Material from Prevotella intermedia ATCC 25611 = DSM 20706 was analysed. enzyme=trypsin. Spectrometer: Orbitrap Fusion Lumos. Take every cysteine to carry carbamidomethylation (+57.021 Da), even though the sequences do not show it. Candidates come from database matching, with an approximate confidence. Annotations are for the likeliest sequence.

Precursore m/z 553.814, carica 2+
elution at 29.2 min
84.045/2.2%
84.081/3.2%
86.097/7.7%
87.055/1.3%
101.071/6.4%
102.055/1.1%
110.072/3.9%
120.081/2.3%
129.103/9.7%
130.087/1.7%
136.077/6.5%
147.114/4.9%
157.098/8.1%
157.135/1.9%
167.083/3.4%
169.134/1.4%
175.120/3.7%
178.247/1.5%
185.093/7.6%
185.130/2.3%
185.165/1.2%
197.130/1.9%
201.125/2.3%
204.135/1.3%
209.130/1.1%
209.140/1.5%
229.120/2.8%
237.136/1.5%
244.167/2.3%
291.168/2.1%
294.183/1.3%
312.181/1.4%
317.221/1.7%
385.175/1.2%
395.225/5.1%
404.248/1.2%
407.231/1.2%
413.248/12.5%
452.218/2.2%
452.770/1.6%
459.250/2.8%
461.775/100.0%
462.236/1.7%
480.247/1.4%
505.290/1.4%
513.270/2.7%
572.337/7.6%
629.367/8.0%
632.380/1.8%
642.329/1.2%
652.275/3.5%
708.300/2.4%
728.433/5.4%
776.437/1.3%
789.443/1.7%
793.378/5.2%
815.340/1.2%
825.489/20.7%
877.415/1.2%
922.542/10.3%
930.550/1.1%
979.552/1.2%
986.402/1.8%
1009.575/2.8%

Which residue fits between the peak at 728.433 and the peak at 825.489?
For a gap of 97.056, the match is proline (P), with residue mass 97.053.

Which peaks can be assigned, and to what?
{"y1": 147.114, "y3": 291.168, "y4": 404.248, "y7": 629.367, "y8": 728.433, "y9": 825.489, "y9++": 413.248, "y10": 922.542, "y10++": 461.775, "y11": 1009.575, "y11++": 505.290, "b2": 185.093, "y1-H2O": 129.103, "y1-NH3": 130.087, "y10-H2O++": 452.770, "b2-H2O": 167.083, "a2": 157.098, "AL-CO internal": 157.135, "PV-CO internal": 169.134, "AL internal": 185.130, "PV internal": 197.130, "PPV internal": 294.183, "imm. K-NH3": 84.081, "imm. L/I": 86.097}

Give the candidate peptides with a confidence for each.
1. PSPPVGPALGSK - 99%